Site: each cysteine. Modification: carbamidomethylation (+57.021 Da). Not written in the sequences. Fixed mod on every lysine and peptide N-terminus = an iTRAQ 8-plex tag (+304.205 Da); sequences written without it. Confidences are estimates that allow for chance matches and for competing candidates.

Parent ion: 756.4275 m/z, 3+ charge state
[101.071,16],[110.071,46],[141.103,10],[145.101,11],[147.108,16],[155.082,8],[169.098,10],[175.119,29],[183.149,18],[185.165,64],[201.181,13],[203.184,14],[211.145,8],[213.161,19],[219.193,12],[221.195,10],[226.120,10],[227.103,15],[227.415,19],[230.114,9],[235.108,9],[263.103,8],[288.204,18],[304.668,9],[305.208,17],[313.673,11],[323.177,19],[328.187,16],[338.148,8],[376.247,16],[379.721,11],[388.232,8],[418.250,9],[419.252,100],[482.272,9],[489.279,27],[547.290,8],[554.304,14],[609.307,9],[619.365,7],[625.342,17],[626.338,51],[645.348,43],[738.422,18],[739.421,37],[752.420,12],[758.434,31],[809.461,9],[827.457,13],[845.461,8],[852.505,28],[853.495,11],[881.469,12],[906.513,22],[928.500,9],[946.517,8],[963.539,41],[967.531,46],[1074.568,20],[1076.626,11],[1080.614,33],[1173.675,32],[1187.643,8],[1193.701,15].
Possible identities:
1. NPELSTQLIDIIHTAAAR [99%]
Mods: only the fixed ones | Formula: C92[13C]7H167N28[15N]O31 | Theoretical neutral mass: 2266.2588 Da | Error: +0.8 ppm | Cleavages seen: 14 of 17 | Observed mass: 2266.261 Da
Fragment annotation:
m/z 101.07: immonium Q
m/z 110.07: immonium H
m/z 175.12: y1
m/z 227.10: int. PE
m/z 230.11: int. TQ
m/z 304.67: y6-H2O^2
m/z 313.67: y6^2
m/z 388.23: y4
m/z 419.25: b1
m/z 489.28: y5
m/z 609.31: y6-NH3
m/z 626.34: y6
m/z 645.35: b3
m/z 739.42: y7
m/z 758.43: b4
m/z 827.46: b5-H2O
m/z 845.46: b5
m/z 852.51: y8
m/z 928.50: b6-H2O
m/z 946.52: b6
m/z 967.53: y9
m/z 1074.57: b7
m/z 1080.61: y10
m/z 1193.70: y11

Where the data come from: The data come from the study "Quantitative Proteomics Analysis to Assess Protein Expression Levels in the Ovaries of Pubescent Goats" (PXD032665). The sample was obtained from Capra hircus. The sample: strain: Anhui white goat; material: ovary; itraq mix: prepubertal and pubertal ovaries. Digestion protease: trypsin. Data acquired on Q Exactive HF.